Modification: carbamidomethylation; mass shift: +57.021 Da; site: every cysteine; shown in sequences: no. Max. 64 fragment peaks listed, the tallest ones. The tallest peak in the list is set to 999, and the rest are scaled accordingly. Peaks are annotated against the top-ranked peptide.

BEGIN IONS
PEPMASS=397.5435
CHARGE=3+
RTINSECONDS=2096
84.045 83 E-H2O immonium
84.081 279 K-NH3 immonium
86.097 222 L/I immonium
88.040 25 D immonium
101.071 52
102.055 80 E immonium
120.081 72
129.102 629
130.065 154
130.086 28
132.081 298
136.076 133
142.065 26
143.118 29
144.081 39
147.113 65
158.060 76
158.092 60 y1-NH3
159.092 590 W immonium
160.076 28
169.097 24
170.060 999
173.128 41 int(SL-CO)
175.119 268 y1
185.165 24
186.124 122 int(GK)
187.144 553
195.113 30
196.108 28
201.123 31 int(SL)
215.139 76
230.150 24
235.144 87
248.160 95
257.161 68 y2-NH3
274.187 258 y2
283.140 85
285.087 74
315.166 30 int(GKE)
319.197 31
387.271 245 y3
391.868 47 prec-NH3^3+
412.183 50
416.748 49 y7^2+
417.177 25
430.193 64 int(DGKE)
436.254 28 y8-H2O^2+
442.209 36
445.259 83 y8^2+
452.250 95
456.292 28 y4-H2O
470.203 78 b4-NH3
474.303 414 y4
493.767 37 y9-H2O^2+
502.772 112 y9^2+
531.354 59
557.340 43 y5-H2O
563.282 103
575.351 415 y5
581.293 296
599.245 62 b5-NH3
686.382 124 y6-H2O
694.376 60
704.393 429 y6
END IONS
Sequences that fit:
#1 WDGKETSLVR - 0.99
PTMs: none | Elemental formula: C52H83N15O17 | Monoisotopic mass: 1189.6091 Da | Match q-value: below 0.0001 | From protein: Cellular retinoic acid-binding protein 1 (A0A8C4EBW9) | Precursor neutral mass: 1189.609 Da | Order not shown by the fragments: none

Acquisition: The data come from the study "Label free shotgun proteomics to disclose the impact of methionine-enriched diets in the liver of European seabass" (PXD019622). The sample under study is from Dicentrarchus labrax. Sample conditions: material: liver; time: 85 days of feeding. Proteins were digested with trypsin. Acquisition instrument: Q Exactive.